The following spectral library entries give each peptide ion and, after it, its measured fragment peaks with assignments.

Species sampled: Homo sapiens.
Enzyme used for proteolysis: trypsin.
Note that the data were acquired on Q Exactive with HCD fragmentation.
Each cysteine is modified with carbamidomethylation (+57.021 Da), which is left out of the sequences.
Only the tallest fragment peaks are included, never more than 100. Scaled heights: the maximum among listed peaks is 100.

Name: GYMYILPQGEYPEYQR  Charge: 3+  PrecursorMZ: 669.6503
127.087 ... 13
129.103 ... 43
130.065 ... 23
132.081 ... 11
136.076 ... 100 (imm. Y)
141.102 ... 11
143.082 ... 7
143.118 ... 15
147.113 ... 11
158.093 ... 9 (y1-NH3)
159.092 ... 65
169.097 ... 9
169.134 ... 13
170.061 ... 8
173.129 ... 16
175.119 ... 43 (y1)
187.071 ... 7
187.144 ... 13
193.098 ... 33 (a2)
197.129 ... 7
199.071 ... 7
199.109 ... 7
201.124 ... 13
215.139 ... 11
217.082 ... 22
221.092 ... 17 (b2)
226.119 ... 25
232.141 ... 11
233.165 ... 39
241.082 ... 17
245.077 ... 54
249.160 ... 11
256.144 ... 7
261.160 ... 22
263.103 ... 8
267.113 ... 10
277.119 ... 20
277.154 ... 8
283.141 ... 8 (int(PQG))
284.139 ... 8
285.087 ... 11
295.112 ... 9
312.155 ... 13
312.188 ... 17
333.691 ... 19
334.187 ... 9
340.152 ... 12
341.219 ... 19
346.671 ... 19 (y5 2+)
352.133 ... 21 (b3)
359.203 ... 8
360.199 ... 13
361.721 ... 26
376.187 ... 36
383.224 ... 32
392.146 ... 21
408.194 ... 7 (int(MYI))
412.183 ... 11 (int(PQGE))
441.197 ... 8
466.245 ... 11 (y3)
492.257 ... 7
515.196 ... 9 (b4)
536.278 ... 10
564.290 ... 34
565.284 ... 13
576.260 ... 9 (y9-H2O 2+)
584.652 ... 23
595.285 ... 13 (y4)
628.285 ... 7 (b5)
633.786 ... 18 (y10 2+)
643.587 ... 9
643.838 ... 14
644.087 ... 9
679.316 ... 24
680.309 ... 15
683.325 ... 16
692.337 ... 76 (y5)
733.419 ... 14
734.909 ... 19
744.728 ... 9
750.426 ... 9
765.455 ... 10
790.376 ... 7
793.437 ... 19
808.355 ... 22
812.396 ... 7
823.409 ... 9
827.953 ... 16
855.395 ... 26 (y6)
856.416 ... 8
876.474 ... 37
876.973 ... 45
923.380 ... 26
945.001 ... 7
981.502 ... 12
1009.510 ... 8
1041.465 ... 29 (y8)
1109.459 ... 22
1169.531 ... 9 (y9)
1266.587 ... 19 (y10)
Certainty: 99%

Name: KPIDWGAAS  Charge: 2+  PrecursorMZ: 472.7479
127.087 ... 2
129.066 ... 5
129.102 ... 100
130.065 ... 23
130.086 ... 5
132.081 ... 4
136.076 ... 13
143.082 ... 5
143.118 ... 5
147.113 ... 6
155.082 ... 4
157.109 ... 2
158.093 ... 4
159.077 ... 23 (y2-H2O)
159.092 ... 15 (imm. W)
169.134 ... 4
170.060 ... 4
173.128 ... 11
175.119 ... 27
177.087 ... 41 (y2)
177.102 ... 4
183.149 ... 18
187.072 ... 4
187.108 ... 4
197.129 ... 4
199.181 ... 2
200.104 ... 4 (int(GAA))
201.124 ... 5
205.098 ... 3
209.129 ... 2 (b2-NH3)
211.144 ... 7
215.649 ... 2
226.119 ... 4
226.155 ... 10 (b2)
230.114 ... 6 (y3-H2O)
242.186 ... 9
244.130 ... 3
247.108 ... 4
255.145 ... 13
270.124 ... 5
272.174 ... 2
274.119 ... 9
287.135 ... 4 (y4-H2O)
288.203 ... 4
297.193 ... 3
302.114 ... 6
308.688 ... 6
311.209 ... 2
315.144 ... 2 (int(WGA))
321.230 ... 11 (b3-H2O)
326.171 ... 14 (int(PID))
338.183 ... 6
339.239 ... 17 (b3)
350.169 ... 4
352.180 ... 2
354.177 ... 2
359.133 ... 10 (int(DWG))
360.176 ... 3
370.709 ... 3
406.229 ... 8
407.744 ... 3
410.276 ... 5
416.749 ... 9
430.174 ... 8 (int(DWGA))
436.258 ... 6 (b4-H2O)
454.270 ... 12 (b4)
463.743 ... 4 (p-H2O 2+)
467.299 ... 4
480.280 ... 2
484.260 ... 5
501.206 ... 4
504.279 ... 16
512.248 ... 7 (int(PIDW))
524.752 ... 4
531.283 ... 3
545.308 ... 6
551.302 ... 2
558.272 ... 2
568.310 ... 7
569.278 ... 5
582.327 ... 4
591.312 ... 10
606.300 ... 4
612.323 ... 5
616.372 ... 6
617.368 ... 8
622.292 ... 12
628.331 ... 5
640.328 ... 12
653.368 ... 5
679.365 ... 2
697.367 ... 44 (b6)
704.394 ... 55
723.388 ... 4
740.411 ... 9 (a7)
750.395 ... 6 (b7-H2O)
768.404 ... 88 (b7)
811.450 ... 5 (a8)
832.490 ... 5
839.440 ... 25 (b8)
Certainty: 99%